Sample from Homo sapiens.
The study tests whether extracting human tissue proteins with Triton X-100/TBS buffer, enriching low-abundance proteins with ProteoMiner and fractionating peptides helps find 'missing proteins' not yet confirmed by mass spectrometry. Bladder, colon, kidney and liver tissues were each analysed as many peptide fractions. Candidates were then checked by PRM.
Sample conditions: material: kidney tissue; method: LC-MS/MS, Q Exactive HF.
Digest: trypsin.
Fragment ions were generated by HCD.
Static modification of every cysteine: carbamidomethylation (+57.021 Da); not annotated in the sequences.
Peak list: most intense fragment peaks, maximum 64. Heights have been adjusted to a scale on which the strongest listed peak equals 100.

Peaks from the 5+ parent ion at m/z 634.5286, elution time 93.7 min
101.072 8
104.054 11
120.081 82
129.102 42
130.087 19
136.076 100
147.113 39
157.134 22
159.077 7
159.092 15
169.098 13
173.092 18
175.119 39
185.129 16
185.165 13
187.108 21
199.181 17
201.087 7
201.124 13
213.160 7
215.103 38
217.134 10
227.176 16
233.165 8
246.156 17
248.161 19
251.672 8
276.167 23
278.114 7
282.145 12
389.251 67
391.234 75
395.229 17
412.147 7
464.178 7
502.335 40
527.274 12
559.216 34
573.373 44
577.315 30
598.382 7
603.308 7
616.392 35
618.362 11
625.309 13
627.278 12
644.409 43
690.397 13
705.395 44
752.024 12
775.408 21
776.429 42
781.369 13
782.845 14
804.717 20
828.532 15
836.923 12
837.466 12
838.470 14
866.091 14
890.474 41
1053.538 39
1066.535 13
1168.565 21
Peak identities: y1 +K = 147.11, y2 +T = 248.16, y5 +AWL = 618.36, y6 +S = 705.40, y7 +A = 776.43, y8 +N = 890.47, y9 +Y = 1053.54, y10 +D = 1168.57, y1-H2O = 129.10, y1-NH3 = 130.09, y11-H2O++ = 625.31, b3-NH3 = 395.23, internal DYNA = 464.18, Imm-Q = 101.07, Imm-F = 120.08, Imm-Y = 136.08, Imm-W = 159.09
Putative IDs:
1. [Acetyl]-QLKDKTEFSIIHYAGKVDYNASAWLTK (confidence 90%)
Formula: C146H222N36O43
Calculated mass: 3167.6292 Da
Explained intensity: 38%
Bond coverage: 8 of 26
Protein: Myosin-11 (MYH11, P35749)
Position in protein: 568-594
Precursor neutral mass: 3167.607 Da
Residues whose order the peaks leave open: Q1-V17, A23-L25